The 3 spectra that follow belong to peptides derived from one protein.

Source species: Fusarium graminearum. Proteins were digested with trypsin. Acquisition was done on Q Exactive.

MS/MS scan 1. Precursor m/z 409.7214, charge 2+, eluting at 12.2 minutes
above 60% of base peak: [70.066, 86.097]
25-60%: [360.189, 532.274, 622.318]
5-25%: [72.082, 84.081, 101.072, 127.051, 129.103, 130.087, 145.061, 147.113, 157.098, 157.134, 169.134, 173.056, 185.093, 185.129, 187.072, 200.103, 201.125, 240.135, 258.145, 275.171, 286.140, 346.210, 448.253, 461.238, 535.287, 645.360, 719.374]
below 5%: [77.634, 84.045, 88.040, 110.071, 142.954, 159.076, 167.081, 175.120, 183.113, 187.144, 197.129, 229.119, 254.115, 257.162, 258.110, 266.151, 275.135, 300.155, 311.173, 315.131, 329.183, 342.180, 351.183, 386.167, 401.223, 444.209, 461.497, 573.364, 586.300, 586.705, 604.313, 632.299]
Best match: VPSSSSVR, probability 0.98
Explained peaks: y1 (175.12), y4 (448.25), y5 (535.29), y6 (622.32), y7 (719.37), y7²⁺ (360.19), b2 (197.13), y2-NH3 (257.16), y6-H2O (604.31), y7-H2O²⁺ (351.18), b3-H2O (266.15), a2 (169.13), P immonium (70.07), V immonium (72.08)

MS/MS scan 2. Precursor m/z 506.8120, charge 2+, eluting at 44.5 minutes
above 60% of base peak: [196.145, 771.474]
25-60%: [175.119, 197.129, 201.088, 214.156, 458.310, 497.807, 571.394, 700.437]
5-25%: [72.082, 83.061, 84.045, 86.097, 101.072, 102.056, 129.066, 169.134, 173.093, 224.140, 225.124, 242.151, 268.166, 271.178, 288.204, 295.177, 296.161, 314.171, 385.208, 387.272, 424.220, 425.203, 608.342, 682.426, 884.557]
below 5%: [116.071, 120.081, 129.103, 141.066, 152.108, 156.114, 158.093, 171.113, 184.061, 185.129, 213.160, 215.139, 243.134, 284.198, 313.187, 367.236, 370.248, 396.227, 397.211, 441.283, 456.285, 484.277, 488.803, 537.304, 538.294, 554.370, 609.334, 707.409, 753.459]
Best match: QIAELAVLR, probability 0.99
Explained peaks: y1 (175.12), y2 (288.20), y3 (387.27), y4 (458.31), y5 (571.39), y6 (700.44), y7 (771.47), y8 (884.56), b2 (242.15), b3 (313.19), y1-NH3 (158.09), y2-NH3 (271.18), y3-NH3 (370.25), y4-NH3 (441.28), y5-NH3 (554.37), y6-H2O (682.43), y7-H2O (753.46), b2-H2O (224.14), b2-NH3 (225.12), b3-H2O (295.18), b3-NH3 (296.16), b4-H2O (424.22), b4-NH3 (425.20), b5-H2O (537.30), b5-NH3 (538.29), b6-H2O (608.34), b7-H2O (707.41), a1 (101.07), a2 (214.16), prec-H2O²⁺ (497.81), internal AV (171.11), internal AE-CO (173.09), internal IA (185.13), internal AE (201.09), internal VL (213.16), internal EL-CO (215.14), internal EL (243.13), internal LAV (284.20), internal IAE (314.17), internal AELA (385.21), V immonium (72.08), E-H2O immonium (84.05), L/I immonium (86.10), E immonium (102.06)

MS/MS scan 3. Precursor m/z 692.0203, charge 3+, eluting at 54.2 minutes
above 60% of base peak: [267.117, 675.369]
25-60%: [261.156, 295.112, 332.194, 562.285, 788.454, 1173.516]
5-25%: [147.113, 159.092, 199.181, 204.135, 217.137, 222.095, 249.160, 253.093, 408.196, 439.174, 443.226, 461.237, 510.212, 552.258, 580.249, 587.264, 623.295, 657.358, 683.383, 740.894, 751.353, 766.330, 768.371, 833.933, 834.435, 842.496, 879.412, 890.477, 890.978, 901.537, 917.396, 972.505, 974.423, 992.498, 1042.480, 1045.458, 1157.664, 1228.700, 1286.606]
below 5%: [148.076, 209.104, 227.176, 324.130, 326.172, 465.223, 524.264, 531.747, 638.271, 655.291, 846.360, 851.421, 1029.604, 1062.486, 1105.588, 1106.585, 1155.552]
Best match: MYIWDHAGAQLILTEAGGK, probability 0.99
Explained peaks: y1 (147.11), y2 (204.14), y3 (261.16), y4 (332.19), y5 (461.24), y6 (562.29), y7 (675.37), y8 (788.45), y9 (901.54), y10 (1029.60), y12 (1157.66), y13 (1228.70), y14²⁺ (683.38), y15²⁺ (740.89), y16²⁺ (833.93), y17²⁺ (890.48), b2 (295.11), b3 (408.20), b6 (846.36), b7 (917.40), b8 (974.42), b9 (1045.46), b10 (1173.52), b10²⁺ (587.26), b11 (1286.61), y5-H2O (443.23), y7-H2O (657.36), a2 (267.12), internal LI-CO (199.18), internal HA (209.10), internal LI (227.18), internal DH (253.09), internal DHA (324.13), internal WDH (439.17), internal WDHA (510.21), internal IWDH (552.26), W immonium (159.09), y17²⁺ M+1 (890.98)

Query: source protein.
3'(2'),5'-bisphosphate nucleotidase (FUG_LOCUS425975, A0A2H3HLV9, Gibberella zeae).

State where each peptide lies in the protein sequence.
QIAELAVLR (9-17), VPSSSSVR (278-285), MYIWDHAGAQLILTEAGGK (286-304).

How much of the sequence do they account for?
36 of 352 residues covered (10%).